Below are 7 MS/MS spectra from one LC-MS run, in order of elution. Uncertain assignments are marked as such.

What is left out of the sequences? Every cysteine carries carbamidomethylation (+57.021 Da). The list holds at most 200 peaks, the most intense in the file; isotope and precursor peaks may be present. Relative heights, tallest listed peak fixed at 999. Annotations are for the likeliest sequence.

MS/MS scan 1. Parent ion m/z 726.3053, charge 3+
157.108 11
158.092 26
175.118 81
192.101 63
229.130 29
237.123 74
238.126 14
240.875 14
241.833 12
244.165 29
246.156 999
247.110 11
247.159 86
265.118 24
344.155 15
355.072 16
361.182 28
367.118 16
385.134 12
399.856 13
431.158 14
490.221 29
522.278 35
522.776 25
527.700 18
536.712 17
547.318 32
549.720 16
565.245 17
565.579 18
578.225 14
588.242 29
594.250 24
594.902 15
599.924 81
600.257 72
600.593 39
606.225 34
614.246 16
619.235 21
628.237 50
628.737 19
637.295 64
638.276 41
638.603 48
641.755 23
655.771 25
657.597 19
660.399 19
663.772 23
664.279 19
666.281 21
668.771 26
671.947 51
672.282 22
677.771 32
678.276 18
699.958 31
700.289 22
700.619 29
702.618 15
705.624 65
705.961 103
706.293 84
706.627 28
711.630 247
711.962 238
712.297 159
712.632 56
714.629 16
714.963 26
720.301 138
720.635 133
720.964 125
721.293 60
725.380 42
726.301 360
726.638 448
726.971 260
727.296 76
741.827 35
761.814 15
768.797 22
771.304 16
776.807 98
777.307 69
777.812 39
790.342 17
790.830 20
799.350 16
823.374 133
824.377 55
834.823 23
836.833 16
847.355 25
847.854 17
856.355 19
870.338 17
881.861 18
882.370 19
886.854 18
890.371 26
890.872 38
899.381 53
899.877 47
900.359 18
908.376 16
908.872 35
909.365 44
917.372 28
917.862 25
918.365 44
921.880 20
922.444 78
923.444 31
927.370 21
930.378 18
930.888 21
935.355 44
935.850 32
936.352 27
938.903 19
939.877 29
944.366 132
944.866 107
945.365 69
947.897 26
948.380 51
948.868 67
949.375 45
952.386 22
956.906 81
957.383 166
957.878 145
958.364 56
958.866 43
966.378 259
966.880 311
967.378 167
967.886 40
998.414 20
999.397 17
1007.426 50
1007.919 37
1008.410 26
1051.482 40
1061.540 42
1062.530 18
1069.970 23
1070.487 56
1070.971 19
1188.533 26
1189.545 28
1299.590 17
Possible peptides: unassigned

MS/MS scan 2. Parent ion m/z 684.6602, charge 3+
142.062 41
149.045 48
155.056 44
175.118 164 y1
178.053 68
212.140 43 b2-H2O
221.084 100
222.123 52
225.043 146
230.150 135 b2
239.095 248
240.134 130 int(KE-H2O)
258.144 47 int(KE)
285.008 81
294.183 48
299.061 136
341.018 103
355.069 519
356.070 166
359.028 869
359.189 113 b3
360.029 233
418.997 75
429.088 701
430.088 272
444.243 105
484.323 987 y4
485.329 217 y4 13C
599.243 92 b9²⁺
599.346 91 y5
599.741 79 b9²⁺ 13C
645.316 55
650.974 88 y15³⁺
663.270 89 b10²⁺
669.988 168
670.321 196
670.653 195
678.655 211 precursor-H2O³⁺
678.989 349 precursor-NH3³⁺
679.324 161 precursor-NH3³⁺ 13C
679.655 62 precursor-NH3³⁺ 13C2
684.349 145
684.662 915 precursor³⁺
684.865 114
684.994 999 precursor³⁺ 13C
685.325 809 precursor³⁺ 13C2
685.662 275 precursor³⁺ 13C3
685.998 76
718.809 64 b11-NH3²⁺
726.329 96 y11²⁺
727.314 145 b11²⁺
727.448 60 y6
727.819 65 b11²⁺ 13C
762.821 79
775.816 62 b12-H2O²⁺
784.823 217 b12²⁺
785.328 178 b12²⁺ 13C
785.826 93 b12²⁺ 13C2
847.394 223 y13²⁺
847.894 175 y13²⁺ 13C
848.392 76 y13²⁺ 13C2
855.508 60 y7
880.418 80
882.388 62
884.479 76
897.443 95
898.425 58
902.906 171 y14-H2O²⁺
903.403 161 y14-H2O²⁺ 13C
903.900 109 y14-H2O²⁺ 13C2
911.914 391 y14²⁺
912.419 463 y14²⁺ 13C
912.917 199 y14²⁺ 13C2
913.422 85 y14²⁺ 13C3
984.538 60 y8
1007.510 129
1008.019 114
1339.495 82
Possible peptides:
#1 TKEIENEWEQKDPLVR plus a calcium ion in place of two protons (+37.947 Da), site not determined [0.90]

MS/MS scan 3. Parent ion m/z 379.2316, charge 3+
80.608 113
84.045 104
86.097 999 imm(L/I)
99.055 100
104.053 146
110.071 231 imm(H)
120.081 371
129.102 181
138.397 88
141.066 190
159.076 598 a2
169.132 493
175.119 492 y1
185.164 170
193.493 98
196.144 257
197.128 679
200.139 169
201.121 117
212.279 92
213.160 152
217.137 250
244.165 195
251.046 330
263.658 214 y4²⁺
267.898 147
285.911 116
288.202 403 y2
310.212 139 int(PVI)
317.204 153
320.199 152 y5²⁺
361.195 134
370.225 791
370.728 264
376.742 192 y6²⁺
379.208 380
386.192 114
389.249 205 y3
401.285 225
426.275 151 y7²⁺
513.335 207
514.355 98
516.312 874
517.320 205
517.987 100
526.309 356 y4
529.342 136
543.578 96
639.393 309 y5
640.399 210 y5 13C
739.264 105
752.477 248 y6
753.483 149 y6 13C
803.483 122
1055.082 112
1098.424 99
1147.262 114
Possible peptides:
#1 DAPVIIHTLR as its M+1 isotope [0.90]
Mods: none
Bond coverage: 7 of 9
Order not shown by the fragments: D1-P3

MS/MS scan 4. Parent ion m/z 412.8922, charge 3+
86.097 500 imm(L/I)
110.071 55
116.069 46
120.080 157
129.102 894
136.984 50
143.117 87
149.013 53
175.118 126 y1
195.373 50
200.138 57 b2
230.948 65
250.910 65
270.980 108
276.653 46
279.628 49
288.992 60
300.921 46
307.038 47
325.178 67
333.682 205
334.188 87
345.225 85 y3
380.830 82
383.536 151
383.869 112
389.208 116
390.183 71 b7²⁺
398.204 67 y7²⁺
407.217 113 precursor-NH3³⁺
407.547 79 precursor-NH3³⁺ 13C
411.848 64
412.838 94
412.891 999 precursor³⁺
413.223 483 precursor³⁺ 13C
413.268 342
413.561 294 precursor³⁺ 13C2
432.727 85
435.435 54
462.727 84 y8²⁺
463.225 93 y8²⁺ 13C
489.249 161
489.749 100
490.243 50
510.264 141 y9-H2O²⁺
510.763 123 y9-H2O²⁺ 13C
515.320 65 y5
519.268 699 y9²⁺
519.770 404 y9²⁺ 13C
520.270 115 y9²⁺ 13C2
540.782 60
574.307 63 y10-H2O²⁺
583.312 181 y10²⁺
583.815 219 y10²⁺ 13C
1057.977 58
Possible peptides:
#1 AKLEELGLGLR, carrying a calcium ion in place of two protons (+37.947 Da) at an undetermined site [0.90]

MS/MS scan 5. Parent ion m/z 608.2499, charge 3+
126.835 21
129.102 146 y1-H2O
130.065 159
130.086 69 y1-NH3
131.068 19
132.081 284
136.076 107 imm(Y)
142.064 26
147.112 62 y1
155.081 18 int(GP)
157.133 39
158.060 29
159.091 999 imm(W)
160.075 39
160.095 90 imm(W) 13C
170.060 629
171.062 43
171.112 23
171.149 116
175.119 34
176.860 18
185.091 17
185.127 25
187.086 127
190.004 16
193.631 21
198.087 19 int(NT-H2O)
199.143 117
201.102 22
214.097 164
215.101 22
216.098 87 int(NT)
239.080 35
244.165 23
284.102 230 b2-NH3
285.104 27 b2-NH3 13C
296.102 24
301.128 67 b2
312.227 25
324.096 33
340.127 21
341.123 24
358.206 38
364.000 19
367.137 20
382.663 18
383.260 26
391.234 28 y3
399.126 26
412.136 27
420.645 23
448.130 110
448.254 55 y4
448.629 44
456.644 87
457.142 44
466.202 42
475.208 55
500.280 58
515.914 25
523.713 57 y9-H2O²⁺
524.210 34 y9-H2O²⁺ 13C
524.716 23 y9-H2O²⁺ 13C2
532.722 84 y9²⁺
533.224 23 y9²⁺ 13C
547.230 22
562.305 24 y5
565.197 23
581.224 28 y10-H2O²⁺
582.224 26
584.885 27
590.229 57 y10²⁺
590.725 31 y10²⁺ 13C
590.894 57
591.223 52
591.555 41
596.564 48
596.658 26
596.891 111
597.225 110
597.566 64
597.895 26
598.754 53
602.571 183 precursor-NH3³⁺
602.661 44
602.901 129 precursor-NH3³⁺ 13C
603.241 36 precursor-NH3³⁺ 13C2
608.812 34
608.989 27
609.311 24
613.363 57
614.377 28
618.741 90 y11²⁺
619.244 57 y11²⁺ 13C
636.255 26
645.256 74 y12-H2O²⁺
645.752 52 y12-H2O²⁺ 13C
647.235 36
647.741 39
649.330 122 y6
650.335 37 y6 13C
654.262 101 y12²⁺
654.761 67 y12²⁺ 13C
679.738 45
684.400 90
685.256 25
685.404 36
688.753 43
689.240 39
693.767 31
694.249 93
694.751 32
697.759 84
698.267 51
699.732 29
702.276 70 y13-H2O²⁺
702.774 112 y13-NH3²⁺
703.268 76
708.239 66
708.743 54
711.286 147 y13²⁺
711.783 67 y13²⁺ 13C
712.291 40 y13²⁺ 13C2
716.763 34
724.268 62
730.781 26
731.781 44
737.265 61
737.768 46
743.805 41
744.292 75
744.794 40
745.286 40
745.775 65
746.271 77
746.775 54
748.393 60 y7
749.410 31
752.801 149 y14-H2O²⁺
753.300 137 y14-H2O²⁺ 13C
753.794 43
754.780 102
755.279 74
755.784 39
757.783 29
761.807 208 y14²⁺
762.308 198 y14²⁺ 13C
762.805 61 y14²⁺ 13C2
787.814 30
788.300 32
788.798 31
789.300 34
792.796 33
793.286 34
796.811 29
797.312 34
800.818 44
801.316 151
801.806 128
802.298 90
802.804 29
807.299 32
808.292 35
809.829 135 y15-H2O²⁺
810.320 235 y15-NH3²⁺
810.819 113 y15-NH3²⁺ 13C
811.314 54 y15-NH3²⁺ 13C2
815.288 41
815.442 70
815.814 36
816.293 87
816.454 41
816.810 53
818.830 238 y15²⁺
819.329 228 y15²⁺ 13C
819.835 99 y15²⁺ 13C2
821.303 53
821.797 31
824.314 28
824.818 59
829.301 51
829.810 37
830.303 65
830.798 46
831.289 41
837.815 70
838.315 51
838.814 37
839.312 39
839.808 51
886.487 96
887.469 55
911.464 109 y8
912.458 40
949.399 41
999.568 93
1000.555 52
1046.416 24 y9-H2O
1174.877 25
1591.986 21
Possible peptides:
#1 WNTNAGDDYVSNGPFK plus a calcium ion in place of two protons (+37.947 Da), site not determined [0.90]

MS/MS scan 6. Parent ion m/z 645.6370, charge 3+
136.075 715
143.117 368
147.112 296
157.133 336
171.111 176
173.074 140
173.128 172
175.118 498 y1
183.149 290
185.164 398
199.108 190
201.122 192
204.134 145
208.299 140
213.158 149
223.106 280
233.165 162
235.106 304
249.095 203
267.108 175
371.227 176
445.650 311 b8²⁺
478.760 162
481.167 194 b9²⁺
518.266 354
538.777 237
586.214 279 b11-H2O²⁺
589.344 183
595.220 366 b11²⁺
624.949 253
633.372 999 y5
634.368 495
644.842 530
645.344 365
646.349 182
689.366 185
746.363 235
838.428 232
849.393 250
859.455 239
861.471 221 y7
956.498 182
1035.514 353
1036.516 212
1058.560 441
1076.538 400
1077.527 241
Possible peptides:
#1 HTSQPADDALDIPTFLR with a calcium ion in place of two protons (+37.947 Da); the site is not settled [0.40]
#2 none of these [0.60]

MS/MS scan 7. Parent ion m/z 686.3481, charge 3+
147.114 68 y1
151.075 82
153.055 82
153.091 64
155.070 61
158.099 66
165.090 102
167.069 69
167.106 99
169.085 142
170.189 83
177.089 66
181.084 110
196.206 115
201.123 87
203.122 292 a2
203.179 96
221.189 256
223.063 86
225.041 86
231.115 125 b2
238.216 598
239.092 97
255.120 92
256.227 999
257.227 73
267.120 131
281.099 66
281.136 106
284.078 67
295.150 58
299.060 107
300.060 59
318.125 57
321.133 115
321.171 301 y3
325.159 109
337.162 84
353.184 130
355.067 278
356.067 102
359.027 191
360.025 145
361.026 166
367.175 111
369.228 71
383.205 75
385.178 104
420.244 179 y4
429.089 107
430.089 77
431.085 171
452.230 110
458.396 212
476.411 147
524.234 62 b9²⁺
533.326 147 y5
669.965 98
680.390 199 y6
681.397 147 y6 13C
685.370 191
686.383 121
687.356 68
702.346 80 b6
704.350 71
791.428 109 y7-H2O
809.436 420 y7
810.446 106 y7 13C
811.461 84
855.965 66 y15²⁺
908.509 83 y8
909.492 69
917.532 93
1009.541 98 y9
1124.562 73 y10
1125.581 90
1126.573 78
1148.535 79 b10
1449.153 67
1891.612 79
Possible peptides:
#1 MVDIKDMVDTVEFLVSSK as its M+1 isotope [0.99]
Mods: none
Bond coverage: 12 of 17
Order not shown by the fragments: M1-V2, I4-D6, M7-V8

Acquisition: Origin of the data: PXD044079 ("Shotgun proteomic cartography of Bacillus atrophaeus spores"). Sampled organism(s): Bacillus atrophaeus ATCC 9372. The sample: strain: ATCC 9372; material: spores; extract: SDS-PAGE single band, trypsin digest. Cleaved with trypsin. Run on Q Exactive HF.